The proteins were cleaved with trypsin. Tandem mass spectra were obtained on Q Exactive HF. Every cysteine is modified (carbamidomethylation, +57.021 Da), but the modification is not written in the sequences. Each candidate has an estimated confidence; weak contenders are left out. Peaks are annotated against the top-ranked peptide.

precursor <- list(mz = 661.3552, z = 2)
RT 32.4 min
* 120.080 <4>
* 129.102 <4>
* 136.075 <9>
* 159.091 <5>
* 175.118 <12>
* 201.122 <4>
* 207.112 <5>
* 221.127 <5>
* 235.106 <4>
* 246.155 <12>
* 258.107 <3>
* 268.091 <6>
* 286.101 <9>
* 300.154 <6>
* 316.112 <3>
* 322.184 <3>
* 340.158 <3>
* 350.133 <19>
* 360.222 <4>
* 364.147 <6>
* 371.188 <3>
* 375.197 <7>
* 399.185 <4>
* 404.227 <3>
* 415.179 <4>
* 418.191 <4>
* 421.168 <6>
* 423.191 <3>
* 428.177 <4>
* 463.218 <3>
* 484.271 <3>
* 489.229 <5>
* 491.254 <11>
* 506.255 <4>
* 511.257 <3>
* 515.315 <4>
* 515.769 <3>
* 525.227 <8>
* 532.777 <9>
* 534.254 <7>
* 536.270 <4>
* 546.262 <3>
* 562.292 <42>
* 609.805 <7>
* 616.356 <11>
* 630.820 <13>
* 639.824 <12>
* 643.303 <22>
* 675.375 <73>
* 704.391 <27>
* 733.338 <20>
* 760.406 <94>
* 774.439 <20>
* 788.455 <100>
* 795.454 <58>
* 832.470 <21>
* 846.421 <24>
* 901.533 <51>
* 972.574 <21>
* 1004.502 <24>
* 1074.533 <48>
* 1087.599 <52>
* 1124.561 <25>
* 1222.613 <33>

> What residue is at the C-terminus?
Arginine, R.

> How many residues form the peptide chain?
Number of residues: 13.

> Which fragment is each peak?
175.118	y1 +R
404.227	y4 +TAG
491.254	y5 +S
562.292	y6 +A
675.375	y7 +I
788.455	y8 +L
901.533	y9 +L
972.574	y10 +A
1087.599	y11 +D
235.106	b2 +YA
350.133	b3 +D
421.168	b4 +A
534.254	b5 +L
207.112	a2
506.255	a5
258.107	ADA internal
300.154	DAL internal
371.188	ADAL internal
136.075	imm(Y)

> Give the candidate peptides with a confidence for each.
YADALLIASTAGR (prob. 99%)
Probable second peptide in the scan: TFDILSDQEVR (2+, m/z 661.83): b3 364.147, y6 733.338, y7 846.421, y9 1074.533